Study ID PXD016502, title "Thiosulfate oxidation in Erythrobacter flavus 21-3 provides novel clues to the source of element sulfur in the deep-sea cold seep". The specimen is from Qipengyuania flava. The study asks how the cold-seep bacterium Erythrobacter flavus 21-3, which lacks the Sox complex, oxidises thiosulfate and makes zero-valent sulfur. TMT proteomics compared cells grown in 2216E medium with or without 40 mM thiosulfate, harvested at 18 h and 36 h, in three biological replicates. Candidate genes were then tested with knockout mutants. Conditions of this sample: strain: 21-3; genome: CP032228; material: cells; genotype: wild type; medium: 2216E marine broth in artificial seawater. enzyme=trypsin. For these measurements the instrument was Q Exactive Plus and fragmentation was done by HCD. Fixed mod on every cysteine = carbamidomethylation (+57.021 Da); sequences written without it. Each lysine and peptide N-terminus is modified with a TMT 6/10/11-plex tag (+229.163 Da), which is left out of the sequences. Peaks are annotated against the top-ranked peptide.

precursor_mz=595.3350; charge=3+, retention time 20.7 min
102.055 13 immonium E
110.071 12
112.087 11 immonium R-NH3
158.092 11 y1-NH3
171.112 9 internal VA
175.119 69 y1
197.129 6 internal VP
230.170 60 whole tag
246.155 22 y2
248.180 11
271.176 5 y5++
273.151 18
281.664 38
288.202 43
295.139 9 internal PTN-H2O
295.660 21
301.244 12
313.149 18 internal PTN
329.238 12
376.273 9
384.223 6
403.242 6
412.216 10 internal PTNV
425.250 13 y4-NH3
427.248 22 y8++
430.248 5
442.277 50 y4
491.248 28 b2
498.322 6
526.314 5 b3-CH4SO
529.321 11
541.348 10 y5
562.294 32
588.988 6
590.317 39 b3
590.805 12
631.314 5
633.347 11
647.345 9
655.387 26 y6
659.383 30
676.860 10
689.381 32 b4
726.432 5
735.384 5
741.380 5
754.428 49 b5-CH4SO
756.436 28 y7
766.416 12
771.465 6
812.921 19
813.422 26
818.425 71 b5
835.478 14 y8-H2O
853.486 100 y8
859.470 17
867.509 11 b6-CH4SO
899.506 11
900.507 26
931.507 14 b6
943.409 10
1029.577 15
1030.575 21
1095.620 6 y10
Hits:
1. M(+15.99)NVVEIPTNVPVAR (secure, 99%)
Mods: oxidation on M1
Molecular formula: C75[13C]4H135N20[15N]O23S
Error: -1.9 ppm
Matched intensity: 60%
Protein: Protein translocase subunit SecA (secA, A0A5P6NC11)
Species: Qipengyuania flava
Stretches of unproven order: M1-N2, P11-V12